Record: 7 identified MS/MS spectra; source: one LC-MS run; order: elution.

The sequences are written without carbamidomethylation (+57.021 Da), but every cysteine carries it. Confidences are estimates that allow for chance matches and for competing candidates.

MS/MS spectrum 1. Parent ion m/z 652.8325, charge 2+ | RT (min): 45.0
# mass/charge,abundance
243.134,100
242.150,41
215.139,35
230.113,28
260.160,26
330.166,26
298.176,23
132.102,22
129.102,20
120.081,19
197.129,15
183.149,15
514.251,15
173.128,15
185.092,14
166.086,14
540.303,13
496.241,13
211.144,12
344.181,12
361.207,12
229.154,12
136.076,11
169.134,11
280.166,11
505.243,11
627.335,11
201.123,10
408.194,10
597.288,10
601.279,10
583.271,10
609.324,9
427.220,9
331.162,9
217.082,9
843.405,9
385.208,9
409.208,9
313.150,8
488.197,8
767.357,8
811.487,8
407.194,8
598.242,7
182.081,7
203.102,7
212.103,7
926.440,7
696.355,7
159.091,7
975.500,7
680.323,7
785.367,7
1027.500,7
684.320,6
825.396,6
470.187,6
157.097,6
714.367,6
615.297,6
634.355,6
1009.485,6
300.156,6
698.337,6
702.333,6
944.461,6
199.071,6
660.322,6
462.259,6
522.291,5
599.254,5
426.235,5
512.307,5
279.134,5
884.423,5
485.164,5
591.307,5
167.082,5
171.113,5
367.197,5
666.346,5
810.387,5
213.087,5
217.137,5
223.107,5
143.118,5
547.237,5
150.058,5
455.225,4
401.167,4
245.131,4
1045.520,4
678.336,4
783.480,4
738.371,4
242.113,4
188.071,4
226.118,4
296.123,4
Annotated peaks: 132.102 -> y1 +L | 260.160 -> y2 +Q | 361.207 -> y3 +T | 462.259 -> y4 +T | 678.336 -> y6 +SE | 975.500 -> y9 +PLS | 243.134 -> b2 +LE | 330.166 -> b3 +S | 427.220 -> b4 +P | 540.303 -> b5 +L | 627.335 -> b6 +S | 714.367 -> b7 +S | 843.405 -> b8 +E | 944.461 -> b9 +T | 242.150 -> y2-H2O | 344.181 -> y3-NH3 | 660.322 -> y6-H2O | 409.208 -> b4-H2O | 522.291 -> b5-H2O | 609.324 -> b6-H2O | 696.355 -> b7-H2O | 825.396 -> b8-H2O | 926.440 -> b9-H2O | 1027.500 -> b10-H2O | 215.139 -> a2 | 512.307 -> a5 | 280.166 -> SPL-H2O internal | 298.176 -> SPL internal | 313.150 -> TTQ-H2O internal | 331.162 -> TTQ internal | 385.208 -> SPLS internal | 514.251 -> PLSSE internal | 615.297 -> PLSSET internal
Interpretation: LESPLSSETTQL
Chance of being right: 99%
Could also be: n/a
Calculated mass: 1303.6507 Da | Bond coverage: 10 of 11 | Observed mass: 1303.650 Da

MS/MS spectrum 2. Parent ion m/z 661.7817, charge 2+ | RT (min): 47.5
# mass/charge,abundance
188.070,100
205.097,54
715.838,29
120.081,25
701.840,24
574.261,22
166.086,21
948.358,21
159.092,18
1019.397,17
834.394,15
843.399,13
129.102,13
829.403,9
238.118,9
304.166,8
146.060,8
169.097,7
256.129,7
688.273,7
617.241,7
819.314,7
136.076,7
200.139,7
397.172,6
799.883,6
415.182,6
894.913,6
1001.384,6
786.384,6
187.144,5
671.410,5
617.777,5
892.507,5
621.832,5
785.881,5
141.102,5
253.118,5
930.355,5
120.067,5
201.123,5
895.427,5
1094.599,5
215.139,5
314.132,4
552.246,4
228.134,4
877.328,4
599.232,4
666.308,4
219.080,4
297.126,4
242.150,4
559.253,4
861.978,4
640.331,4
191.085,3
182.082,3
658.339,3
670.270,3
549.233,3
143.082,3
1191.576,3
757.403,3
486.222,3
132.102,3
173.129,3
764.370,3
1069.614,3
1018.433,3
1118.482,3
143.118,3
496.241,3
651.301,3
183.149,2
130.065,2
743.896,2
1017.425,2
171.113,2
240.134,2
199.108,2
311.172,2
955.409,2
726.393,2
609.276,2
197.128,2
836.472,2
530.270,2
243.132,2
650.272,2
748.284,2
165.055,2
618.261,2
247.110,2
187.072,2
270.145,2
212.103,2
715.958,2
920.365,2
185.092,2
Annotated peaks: 205.097 -> y1 +W | 304.166 -> y2 +V | 169.097 -> b2 +AP | 270.145 -> b3 +T | 486.222 -> b5 +DT | 688.273 -> b7 +SD | 819.314 -> b8 +M | 948.358 -> b9 +E | 1019.397 -> b10 +A | 1118.482 -> b11 +V | 920.365 -> y8-H2O | 670.270 -> b7-H2O | 930.355 -> b9-H2O | 1001.384 -> b10-H2O | 141.102 -> a2 | 242.150 -> a3 | 314.132 -> PTD internal | 415.182 -> PTDT internal | 617.241 -> PTDTSD internal | 159.092 -> immonium W
Interpretation: APTDTSDMEAVW
Chance of being right: 99%
Could also be: n/a
Calculated mass: 1321.5496 Da | Bond coverage: 8 of 11 | Observed mass: 1321.549 Da

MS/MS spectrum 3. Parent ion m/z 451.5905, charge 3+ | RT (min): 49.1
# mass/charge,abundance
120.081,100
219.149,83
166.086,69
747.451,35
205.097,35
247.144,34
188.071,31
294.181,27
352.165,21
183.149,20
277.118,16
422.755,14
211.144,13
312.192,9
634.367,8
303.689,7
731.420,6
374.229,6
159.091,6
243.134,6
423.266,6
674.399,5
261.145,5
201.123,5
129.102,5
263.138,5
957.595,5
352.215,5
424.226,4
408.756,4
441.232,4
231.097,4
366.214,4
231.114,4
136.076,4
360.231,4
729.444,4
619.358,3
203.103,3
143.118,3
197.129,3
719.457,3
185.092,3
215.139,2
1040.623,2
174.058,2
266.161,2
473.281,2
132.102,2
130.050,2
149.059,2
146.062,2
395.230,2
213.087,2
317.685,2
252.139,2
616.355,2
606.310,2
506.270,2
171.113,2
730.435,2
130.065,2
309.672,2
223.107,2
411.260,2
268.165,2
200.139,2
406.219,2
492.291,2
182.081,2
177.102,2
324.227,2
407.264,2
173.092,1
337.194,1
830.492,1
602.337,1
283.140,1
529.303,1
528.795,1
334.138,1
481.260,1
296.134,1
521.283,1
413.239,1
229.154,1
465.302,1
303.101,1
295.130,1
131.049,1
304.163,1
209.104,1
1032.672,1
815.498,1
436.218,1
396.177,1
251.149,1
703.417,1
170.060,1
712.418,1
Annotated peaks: 166.086 -> y1 +F | 295.130 -> y2 +E | 396.177 -> y3 +T | 606.310 -> y5 +PI | 266.161 -> b2 +KH | 337.194 -> b3 +A | 424.226 -> b4 +S | 521.283 -> b5 +P | 261.145 -> b5++ | 634.367 -> b6 +I | 317.685 -> b6++ | 747.451 -> b7 +L | 374.229 -> b7++ | 422.755 -> b8++ +P | 957.595 -> b9 +I | 277.118 -> y2-H2O | 406.219 -> b4-H2O | 252.139 -> b5-H2O++ | 616.355 -> b6-H2O | 729.444 -> b7-H2O | 1040.623 -> b10-H2O | 719.457 -> a7 | 294.181 -> PIT-H2O internal | 296.134 -> HAS internal | 312.192 -> PIT internal | 324.227 -> PIL internal | 411.260 -> SPIL internal | 441.232 -> PITE internal | 120.081 -> immonium F
Interpretation: KHASPILPITEF
Chance of being right: 99%
Could also be: n/a
Calculated mass: 1351.7500 Da | Bond coverage: 10 of 11 | Observed mass: 1351.750 Da

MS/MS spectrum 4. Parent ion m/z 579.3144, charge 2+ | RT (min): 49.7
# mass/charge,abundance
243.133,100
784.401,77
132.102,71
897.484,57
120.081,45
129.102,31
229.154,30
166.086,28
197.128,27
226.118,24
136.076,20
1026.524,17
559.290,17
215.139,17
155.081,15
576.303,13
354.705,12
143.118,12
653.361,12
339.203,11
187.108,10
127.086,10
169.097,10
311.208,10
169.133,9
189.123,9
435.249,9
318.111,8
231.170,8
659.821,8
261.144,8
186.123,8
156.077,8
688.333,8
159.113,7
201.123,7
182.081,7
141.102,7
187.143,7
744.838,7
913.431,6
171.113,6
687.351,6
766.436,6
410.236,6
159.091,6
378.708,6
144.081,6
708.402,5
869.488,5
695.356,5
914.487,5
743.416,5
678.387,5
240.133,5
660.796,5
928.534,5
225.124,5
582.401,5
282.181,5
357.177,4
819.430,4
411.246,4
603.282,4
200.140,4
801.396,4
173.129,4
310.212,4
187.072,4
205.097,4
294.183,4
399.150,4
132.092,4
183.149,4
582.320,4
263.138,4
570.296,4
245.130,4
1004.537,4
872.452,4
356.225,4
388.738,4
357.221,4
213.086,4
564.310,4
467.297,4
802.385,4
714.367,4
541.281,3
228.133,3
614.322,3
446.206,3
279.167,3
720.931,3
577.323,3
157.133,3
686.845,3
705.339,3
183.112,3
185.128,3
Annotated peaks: 132.102 -> y1 +L | 261.144 -> y2 +E | 576.303 -> y5 +AML | 819.430 -> y7 +KD | 155.081 -> b2 +GP | 226.118 -> b3 +A | 339.203 -> b4 +L | 467.297 -> b5 +K | 582.320 -> b6 +D | 653.361 -> b7 +A | 784.401 -> b8 +M | 897.484 -> b9 +L | 1026.524 -> b10 +E | 243.133 -> y2-H2O | 564.310 -> b6-H2O | 127.086 -> a2 | 311.208 -> a4 | 869.488 -> a9 | 141.102 -> PA-CO internal | 157.133 -> AL-CO internal | 169.097 -> PA internal | 185.128 -> AL internal | 187.072 -> DA internal | 245.130 -> ML internal | 282.181 -> PAL internal | 318.111 -> DAM internal | 446.206 -> KDAM internal
Interpretation: GPALKDAMLEL
Chance of being right: 99%
Could also be: n/a
Calculated mass: 1156.6162 Da | Bond coverage: 9 of 10 | Observed mass: 1156.614 Da

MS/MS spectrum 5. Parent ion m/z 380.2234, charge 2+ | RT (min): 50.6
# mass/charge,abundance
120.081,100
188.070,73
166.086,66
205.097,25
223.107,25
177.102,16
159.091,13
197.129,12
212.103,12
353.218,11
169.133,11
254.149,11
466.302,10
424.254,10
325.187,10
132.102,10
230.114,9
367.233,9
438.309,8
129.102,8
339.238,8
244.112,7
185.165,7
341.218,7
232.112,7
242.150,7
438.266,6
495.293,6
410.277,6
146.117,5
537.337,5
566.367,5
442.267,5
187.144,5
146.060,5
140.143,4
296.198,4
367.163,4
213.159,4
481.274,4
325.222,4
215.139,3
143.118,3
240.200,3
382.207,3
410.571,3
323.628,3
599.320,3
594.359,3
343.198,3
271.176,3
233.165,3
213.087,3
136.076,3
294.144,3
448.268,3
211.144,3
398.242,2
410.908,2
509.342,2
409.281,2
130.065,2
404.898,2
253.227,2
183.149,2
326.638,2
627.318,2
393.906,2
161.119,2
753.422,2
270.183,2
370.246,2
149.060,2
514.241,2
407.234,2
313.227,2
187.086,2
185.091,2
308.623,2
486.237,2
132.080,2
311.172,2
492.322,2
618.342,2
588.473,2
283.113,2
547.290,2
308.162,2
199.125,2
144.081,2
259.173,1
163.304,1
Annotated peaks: 166.086 -> y1 +F | 223.107 -> y2 +G | 294.144 -> y3 +A | 197.129 -> b2 +VP | 296.198 -> b3 +V | 353.218 -> b4 +G | 466.302 -> b5 +I | 537.337 -> b6 +A | 594.359 -> b7 +G | 205.097 -> y2-H2O | 169.133 -> a2 | 325.222 -> a4 | 438.309 -> a5 | 509.342 -> a6 | 566.367 -> a7 | 242.150 -> GIA internal | 254.149 -> PVG internal | 270.183 -> VGI internal | 341.218 -> VGIA internal | 367.233 -> PVGI internal | 495.293 -> PVGIAG internal | 120.081 -> immonium F
Interpretation: VPVGIAGF
Chance of being right: 99%
Could also be: n/a
Calculated mass: 758.4327 Da | Bond coverage: 6 of 7 | Observed mass: 758.432 Da

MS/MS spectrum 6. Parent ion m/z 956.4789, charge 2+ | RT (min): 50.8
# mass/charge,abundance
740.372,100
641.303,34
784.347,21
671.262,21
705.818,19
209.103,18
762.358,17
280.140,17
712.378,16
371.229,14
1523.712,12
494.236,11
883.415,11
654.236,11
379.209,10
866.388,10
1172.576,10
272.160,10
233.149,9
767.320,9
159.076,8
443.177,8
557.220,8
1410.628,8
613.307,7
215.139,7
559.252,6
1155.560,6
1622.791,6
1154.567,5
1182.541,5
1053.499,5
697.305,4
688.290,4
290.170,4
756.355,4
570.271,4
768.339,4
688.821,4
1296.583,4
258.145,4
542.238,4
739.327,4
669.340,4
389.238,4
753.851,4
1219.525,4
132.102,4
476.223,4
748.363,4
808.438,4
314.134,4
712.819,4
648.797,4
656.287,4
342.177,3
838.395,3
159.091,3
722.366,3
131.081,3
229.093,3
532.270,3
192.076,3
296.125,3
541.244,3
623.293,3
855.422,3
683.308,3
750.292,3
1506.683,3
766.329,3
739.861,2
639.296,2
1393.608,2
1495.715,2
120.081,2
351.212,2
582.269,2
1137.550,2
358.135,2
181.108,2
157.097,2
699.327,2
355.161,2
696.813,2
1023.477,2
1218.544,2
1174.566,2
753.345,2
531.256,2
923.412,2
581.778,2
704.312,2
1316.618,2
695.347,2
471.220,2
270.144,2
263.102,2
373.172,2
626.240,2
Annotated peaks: 132.102 -> y1 +L | 233.149 -> y2 +T | 290.170 -> y3 +G | 389.238 -> y4 +V | 1172.576 -> y11 | 209.103 -> b2 +AH | 280.140 -> b3 +A | 379.209 -> b4 +V | 494.236 -> b5 +D | 641.303 -> b6 +F | 740.372 -> b7 +V | 1053.499 -> b10 +PSE | 1182.541 -> b11 +E | 1296.583 -> b12 +N | 648.797 -> b12++ | 1410.628 -> b13 +N | 705.818 -> b13++ | 1523.712 -> b14 +L | 762.358 -> b14++ | 1622.791 -> b15 +V | 215.139 -> y2-H2O | 272.160 -> y3-H2O | 371.229 -> y4-H2O | 1154.567 -> y11-H2O | 1155.560 -> y11-NH3 | 476.223 -> b5-H2O | 623.293 -> b6-H2O | 722.366 -> b7-H2O | 1393.608 -> b13-NH3 | 696.813 -> b13-H2O++ | 697.305 -> b13-NH3++ | 1506.683 -> b14-NH3 | 753.851 -> b14-NH3++ | 181.108 -> a2 | 351.212 -> a4 | 613.307 -> a6 | 712.378 -> a7 | 1495.715 -> a14 | 131.081 -> GT-CO internal | 157.097 -> VG internal | 159.076 -> GT internal | 229.093 -> NN internal | 258.145 -> VGT internal | 263.102 -> DF internal | 296.125 -> PSE-H2O internal | 314.134 -> PSE internal | 342.177 -> NNL internal | 358.135 -> ENN internal | 443.177 -> PSEE internal | 471.220 -> ENNL internal | 557.220 -> PSEEN internal | 671.262 -> PSEENN internal | 120.081 -> immonium F
Interpretation: AHAVDFVPSEENNLVGTL
Chance of being right: 99%
Could also be: n/a
Calculated mass: 1910.9374 Da | Bond coverage: 14 of 17 | Observed mass: 1910.943 Da

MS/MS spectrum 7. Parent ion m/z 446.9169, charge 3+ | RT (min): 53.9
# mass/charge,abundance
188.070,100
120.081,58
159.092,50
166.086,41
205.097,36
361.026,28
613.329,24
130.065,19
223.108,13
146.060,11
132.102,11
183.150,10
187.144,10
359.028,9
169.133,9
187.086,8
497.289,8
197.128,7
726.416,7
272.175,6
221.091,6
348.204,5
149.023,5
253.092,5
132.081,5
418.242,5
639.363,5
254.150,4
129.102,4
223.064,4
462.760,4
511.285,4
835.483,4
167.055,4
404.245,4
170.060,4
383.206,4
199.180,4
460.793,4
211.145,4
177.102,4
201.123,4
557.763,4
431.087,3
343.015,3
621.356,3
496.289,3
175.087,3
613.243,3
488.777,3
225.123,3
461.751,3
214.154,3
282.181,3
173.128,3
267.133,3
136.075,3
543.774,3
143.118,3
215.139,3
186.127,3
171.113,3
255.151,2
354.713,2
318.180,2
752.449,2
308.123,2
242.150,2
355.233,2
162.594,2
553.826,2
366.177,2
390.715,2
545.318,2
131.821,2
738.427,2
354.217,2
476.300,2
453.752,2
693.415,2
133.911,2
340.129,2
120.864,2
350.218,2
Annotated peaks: 205.097 -> y1 +W | 318.180 -> y2 +L | 211.145 -> b2 +PL | 348.204 -> b3 +H | 476.300 -> b4 +K | 639.363 -> b5 +Y | 835.483 -> b7 +PV | 418.242 -> b7++ | 511.285 -> b8++ +W | 187.086 -> y1-H2O | 183.150 -> a2 | 383.206 -> PVW internal | 496.289 -> PVWL internal | 136.075 -> immonium Y | 159.092 -> immonium W
Interpretation: PLHKYPVWLW
Chance of being right: 98%
Could also be: n/a
Calculated mass: 1337.7285 Da | Bond coverage: 7 of 9 | Observed mass: 1337.729 Da

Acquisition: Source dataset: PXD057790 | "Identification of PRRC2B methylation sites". The sample was obtained from Homo sapiens. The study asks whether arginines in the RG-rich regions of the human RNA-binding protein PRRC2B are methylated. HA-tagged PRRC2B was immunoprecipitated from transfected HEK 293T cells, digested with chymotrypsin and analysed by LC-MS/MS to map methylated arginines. Sample conditions: strain: HEK 293T; extract: chymotrypsin digest. Digestion was done with chymotrypsin. Spectra were recorded on Q Exactive using HCD fragmentation.